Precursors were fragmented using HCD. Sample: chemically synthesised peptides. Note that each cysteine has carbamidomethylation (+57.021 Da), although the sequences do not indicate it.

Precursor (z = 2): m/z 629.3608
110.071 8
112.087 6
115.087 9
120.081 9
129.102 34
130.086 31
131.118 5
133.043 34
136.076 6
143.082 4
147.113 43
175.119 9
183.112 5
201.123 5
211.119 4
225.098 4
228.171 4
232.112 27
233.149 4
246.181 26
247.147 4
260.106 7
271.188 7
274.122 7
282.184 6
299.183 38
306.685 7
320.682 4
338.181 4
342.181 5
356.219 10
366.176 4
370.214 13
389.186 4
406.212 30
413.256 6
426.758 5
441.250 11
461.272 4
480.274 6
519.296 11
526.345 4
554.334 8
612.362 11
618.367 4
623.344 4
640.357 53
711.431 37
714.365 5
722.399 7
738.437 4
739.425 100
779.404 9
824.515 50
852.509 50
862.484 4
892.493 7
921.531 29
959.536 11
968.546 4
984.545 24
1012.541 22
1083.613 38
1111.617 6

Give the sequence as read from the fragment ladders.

The precursor at m/z 629.3608 with charge 2+ has a neutral mass of 1256.707 Da.

y ladder as read from the C-terminus, with water plus a proton (19.018) as the base:
y1 147.113: +128.095 = K
y2 246.181: +99.068 = V
y3 406.212: +160.031 = C(+57.02)
y4 519.296: +113.084 = L/I
y5 618.367: +99.071 = V
y7 862.484: +244.117 = a gap consistent with F + P, or L/I + M
y8 959.536: +97.052 = P
From: last y ion; to: whole peptide (MH+); difference: 298.18 = residues left unassigned

The b ions, taken from the N-terminus, build up from a proton (1.007):
b2 143.082: +142.075 = possibly A + A
b3 299.183: +156.101 = R
b? 640.357: +341.174 = residues left unassigned
b? 739.425: +99.068 = V
b? 852.509: +113.084 = L/I
b? 1012.541: +160.032 = C(+57.02)
b? 1111.617: +99.076 = V
The whole peptide (MH+ - H2O) lies 128.09 above the last b ion, matching K

Result: [142.075 Da]RP[244.117 Da]VLCVK, incomplete where a mass is shown. Read L as L or I.

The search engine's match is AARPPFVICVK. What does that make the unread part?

- AA: calculated 142.074, observed 142.075
- PF: calculated 244.121, observed 244.117
Total: 1256.706 Da calculated, 1256.707 Da from the precursor.

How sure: 99%
Matched peaks: b7 739.425; b6 640.357; a8 824.515; b8 852.509; y1 147.113; a10 1083.613; b3 299.183; a7 711.431; y1-18 129.102; imm C(cam) 133.043; y1-17 130.086; y3 406.212; int CV-28 232.112; y2 246.181; a9 984.545; b9 1012.541; b7^2+ 370.214; y8 959.536; int PPFV 441.250; y4 519.296; a6 612.362; imm F 120.081; a2 115.087; int PPFVI 554.334; a3 271.188; int IC 274.122; b7-17 722.399; int CV 260.106; y8^2+ 480.274; b10 1111.617; imm R-17 112.087; int PPFVIC 714.365; b8^2+ 426.758; int PPF 342.181; b6^2+ 320.682; b2 143.082; y3-17 389.186; y2-18 228.171; b5^2+ 247.147; y5 618.367; y7 862.484